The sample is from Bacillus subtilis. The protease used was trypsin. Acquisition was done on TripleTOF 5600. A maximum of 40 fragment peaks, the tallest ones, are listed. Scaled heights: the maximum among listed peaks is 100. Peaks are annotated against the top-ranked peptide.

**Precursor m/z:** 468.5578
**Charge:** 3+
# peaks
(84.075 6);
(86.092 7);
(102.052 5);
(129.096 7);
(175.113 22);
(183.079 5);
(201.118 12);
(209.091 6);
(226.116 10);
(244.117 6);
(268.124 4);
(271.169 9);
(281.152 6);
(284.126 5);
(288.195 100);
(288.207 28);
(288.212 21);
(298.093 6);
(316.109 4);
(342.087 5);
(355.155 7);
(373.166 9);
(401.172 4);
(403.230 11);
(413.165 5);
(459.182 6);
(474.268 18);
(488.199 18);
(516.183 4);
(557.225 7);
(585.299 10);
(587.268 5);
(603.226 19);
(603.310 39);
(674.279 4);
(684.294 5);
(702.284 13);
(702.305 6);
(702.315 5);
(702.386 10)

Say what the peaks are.
y3: 403.23
y4: 474.27
y5: 603.31
b4: 488.20
b5: 603.23
y5-H2O: 585.30
b2-H2O: 226.12

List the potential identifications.
DKEDDVVEADIR
P(correct): 99%

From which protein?
Deoxyribose-phosphate aldolase (deoC, P39121), residues 99 to 110.